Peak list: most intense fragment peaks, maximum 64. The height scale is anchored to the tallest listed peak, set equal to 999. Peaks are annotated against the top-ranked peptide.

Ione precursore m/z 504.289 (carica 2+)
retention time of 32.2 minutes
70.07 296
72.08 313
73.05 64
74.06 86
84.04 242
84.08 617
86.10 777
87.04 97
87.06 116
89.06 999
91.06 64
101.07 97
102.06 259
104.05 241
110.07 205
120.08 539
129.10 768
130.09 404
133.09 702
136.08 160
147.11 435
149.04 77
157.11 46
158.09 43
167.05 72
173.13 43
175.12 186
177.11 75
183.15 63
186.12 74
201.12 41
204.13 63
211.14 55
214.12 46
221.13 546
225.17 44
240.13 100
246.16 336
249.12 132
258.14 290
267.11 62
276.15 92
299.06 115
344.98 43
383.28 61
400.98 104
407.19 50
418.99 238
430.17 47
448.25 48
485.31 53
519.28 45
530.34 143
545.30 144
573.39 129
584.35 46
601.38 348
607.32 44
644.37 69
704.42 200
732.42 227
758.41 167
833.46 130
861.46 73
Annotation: y1 +K (147.11), y2 +E (276.15), y3 +M (407.19), b3 +RLI (383.28), b4 +F (530.34), b5 +A (601.38), b6 +M (732.42), b7 +E (861.46), y1-H2O (129.10), y1-NH3 (130.09), y2-H2O (258.14), b5-NH3 (584.35), a5 (573.39), a6 (704.42), a7 (833.46), immonium E-H2O (84.04), immonium K-NH3 (84.08), immonium L/I (86.10), immonium E (102.06), immonium M (104.05), immonium F (120.08)
Matches:
- RLIFAMEK, 99%
Elemental formula: C46H78N12O11S; Monoisotopic mass: 1006.5634 Da; Share of listed intensity explained: 49%; Backbone bonds with an ion: 5 of 7; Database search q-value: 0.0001; Measured neutral mass: 1006.563 Da; Order not fixed by the main ion series: R1-I3

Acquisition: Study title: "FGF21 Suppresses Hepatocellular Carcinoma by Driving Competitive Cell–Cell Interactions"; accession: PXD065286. The sample analysed here came from Canis lupus familiaris. Sample details: strain: MDCK; material: cells; genotype: FLAG-tagged ASK1 stable expression with tetracycline-inducible Scrib shRNA; extract: biotin switch, anti-FLAG immunoprecipitation of ASK1, trypsin digest. The protease used was trypsin. MS/MS acquired on Q Exactive.